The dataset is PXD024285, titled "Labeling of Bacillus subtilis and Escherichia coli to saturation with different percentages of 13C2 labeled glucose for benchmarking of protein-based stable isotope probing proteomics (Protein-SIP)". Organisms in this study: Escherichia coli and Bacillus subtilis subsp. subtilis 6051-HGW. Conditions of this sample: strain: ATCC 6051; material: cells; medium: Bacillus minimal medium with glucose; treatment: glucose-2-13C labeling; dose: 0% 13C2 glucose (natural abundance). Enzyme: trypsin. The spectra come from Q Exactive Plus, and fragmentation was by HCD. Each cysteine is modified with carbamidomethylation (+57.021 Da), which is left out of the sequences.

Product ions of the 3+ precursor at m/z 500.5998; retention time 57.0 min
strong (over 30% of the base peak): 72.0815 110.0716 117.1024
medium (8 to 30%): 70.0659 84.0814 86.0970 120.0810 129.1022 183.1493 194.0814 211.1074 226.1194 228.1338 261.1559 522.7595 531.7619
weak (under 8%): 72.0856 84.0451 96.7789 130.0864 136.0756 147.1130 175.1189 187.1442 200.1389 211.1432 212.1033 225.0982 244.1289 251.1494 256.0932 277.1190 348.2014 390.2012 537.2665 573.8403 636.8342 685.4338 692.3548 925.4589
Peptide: VQPLHSTSLFENK - 0.99
Elemental formula: C67H106N18O21
Calculated monoisotopic mass: 1498.7780 Da
Cleavages seen: 7 of 12
From protein: Ferredoxin--NADP reductase 2 (yumC, O05268)
Position in protein: 320-332
Organism: Bacillus subtilis
Measured neutral mass: 1498.778 Da
Order not shown by the fragments: V1-Q2, P3-L4, S6-L9
Identified fragments:
* 70.0659 = P immonium
* 72.0815 = V immonium
* 84.0451 = E-H2O immonium
* 84.0814 = K-NH3 immonium
* 86.0970 = L/I immonium
* 110.0716 = H immonium
* 120.0810 = F immonium
* 129.1022 = y1-H2O
* 130.0864 = y1-NH3
* 147.1130 = y1
* 183.1493 = internal PL-CO
* 200.1389 = a2
* 211.1074 = b2-NH3
* 211.1432 = internal PL
* 225.0982 = internal HS
* 226.1194 = internal QP
* 228.1338 = b2
* 244.1289 = y2-NH3
* 251.1494 = internal LH
* 261.1559 = y2
* 277.1190 = internal FE
* 348.2014 = internal PLH
* 390.2012 = y3
* 522.7595 = y9-H2O++
* 531.7619 = y9++
* 537.2665 = y4
* 636.8342 = y11++
* 692.3548 = y12-NH3++
* 925.4589 = y8